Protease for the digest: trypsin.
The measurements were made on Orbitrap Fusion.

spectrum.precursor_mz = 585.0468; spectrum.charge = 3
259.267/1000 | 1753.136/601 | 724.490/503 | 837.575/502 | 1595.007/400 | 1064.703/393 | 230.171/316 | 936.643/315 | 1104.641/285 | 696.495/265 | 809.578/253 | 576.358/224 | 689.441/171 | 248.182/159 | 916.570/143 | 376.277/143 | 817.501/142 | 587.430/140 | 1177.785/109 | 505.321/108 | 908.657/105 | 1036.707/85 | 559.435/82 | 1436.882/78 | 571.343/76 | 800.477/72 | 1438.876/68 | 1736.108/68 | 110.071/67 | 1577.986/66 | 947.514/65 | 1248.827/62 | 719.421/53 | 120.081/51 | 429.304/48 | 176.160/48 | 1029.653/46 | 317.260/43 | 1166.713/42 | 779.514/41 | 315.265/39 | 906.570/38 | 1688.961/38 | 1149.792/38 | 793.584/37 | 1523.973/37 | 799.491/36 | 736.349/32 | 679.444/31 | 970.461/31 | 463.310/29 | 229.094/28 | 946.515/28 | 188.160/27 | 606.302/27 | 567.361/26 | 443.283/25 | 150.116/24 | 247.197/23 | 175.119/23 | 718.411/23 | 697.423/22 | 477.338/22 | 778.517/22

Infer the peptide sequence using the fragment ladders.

Precursor: m/z 585.0468; charge: 3+; neutral mass: 1752.119 Da.

y series from the C-terminal end, starting value H2O + H+ (19.018):
y1 376.277: +357.259 = K(+229.16)
y2 505.321: +129.044 = E
y3 576.358: +71.037 = A
y4 689.441: +113.083 = L/I
y5 817.501: +128.060 = Q
y6 916.570: +99.069 = V
y7 1029.653: +113.083 = L/I
y8 1166.713: +137.060 = H
From the last y ion to the whole peptide (MH+): 586.41 = K(+229.16) with the terminal +229.16

Here is the b series, read from the N-terminus and starting from a proton (1.007):
b1 587.430: +586.423 = K(+229.16) with the terminal +229.16
b2 724.490: +137.060 = H
b3 837.575: +113.085 = L/I
b4 936.643: +99.068 = V
b5 1064.703: +128.060 = Q
b6 1177.785: +113.082 = L/I
b7 1248.827: +71.042 = A
Gap from the last b ion to MH+ - H2O: 486.29 = a mass that would fit E + K(+229.16)

Spectrum assigned to (+229.16)-K(+229.16)HLVQLAEK(+229.16) (calc. 1752.123 Da). The steps do not tell L from I, so the letters chosen there are not shown by the ladders.

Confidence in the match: 99%
Peaks accounted for: 1753.136 (p) | 724.490 (b2) | 837.575 (b3) | 1064.703 (b5) | 230.171 (intact tag) | 936.643 (b4) | 696.495 (a2) | 809.578 (a3) | 576.358 (y3) | 689.441 (y4) | 916.570 (y6) | 376.277 (y1) | 817.501 (y5) | 587.430 (b1) | 1177.785 (b6) | 505.321 (y2) | 1036.707 (a5) | 559.435 (a1) | 800.477 (y5-NH3) | 110.071 (Imm-H) | 1248.827 (b7) | 1029.653 (y7) | 1166.713 (y8) | 1149.792 (a6) | 799.491 (y5-H2O)